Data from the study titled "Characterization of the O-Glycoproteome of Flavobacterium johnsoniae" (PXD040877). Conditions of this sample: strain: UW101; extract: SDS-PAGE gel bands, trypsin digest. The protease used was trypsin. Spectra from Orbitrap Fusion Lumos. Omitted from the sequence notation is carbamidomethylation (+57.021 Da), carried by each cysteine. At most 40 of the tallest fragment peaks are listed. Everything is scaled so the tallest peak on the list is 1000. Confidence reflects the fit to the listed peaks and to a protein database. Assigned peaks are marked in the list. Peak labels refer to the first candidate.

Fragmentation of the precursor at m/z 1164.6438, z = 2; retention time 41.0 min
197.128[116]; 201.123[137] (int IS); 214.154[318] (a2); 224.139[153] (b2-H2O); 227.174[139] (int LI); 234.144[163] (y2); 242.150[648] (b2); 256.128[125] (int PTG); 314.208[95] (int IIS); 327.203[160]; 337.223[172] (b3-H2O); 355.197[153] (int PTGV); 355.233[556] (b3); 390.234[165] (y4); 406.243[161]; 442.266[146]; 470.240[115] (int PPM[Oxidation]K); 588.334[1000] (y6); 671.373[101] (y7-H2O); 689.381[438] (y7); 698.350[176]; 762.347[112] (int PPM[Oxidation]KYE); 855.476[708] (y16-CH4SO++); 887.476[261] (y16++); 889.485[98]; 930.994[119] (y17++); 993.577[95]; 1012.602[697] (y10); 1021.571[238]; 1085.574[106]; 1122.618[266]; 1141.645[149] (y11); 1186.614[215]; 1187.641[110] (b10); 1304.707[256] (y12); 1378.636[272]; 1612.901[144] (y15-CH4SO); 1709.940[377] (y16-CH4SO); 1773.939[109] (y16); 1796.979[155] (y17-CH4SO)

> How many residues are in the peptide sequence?
The peptide is 21 residues long.

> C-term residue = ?
It is lysine (K).

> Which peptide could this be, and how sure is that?
QLIISPPM[Oxidation]KYEPLITPTGVSK - 0.99